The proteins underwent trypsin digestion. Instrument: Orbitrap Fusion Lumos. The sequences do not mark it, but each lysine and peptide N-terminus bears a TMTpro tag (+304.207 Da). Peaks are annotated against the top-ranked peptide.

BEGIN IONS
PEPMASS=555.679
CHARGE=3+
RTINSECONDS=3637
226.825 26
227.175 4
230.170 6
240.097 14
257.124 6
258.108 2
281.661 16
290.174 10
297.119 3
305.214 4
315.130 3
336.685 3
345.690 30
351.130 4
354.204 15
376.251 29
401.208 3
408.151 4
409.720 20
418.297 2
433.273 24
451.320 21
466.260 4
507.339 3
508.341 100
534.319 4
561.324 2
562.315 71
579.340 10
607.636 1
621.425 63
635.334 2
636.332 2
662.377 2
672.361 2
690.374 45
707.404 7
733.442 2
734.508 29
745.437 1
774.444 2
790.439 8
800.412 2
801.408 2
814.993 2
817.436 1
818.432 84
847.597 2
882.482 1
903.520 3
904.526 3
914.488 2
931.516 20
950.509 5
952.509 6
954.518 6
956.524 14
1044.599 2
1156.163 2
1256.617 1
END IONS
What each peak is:
- y2, 508.341
- b5, 818.432
- b3, 562.315
- y3, 621.425
- b4, 690.374
- b1, 376.251
- y4, 734.508
- b2, 433.273
- y1, 451.320
- b6, 931.516
- EQ-H2O internal, 240.097
- a5, 790.439
- QQ internal, 257.124
- whole tag, 305.214
- a3, 534.319
- II internal, 227.175
- a6 13C, 904.526
- GEQ-H2O internal, 297.119
- a6, 903.520
- GEQ internal, 315.130
- EQ internal, 258.108
- b7, 1044.599
- b6-NH3, 914.488
- a4, 662.377
- b5-NH3, 801.408
- b4-H2O, 672.361
- y5, 847.597
Assignment: AGEQQIIIGK (prob. 99%)
Modifications: only the fixed ones
Elemental formula: C62[13C]14H131N15[15N]4O21
Intensity explained: 72%
Observed mass: 1664.015 Da
Order not shown by the fragments: none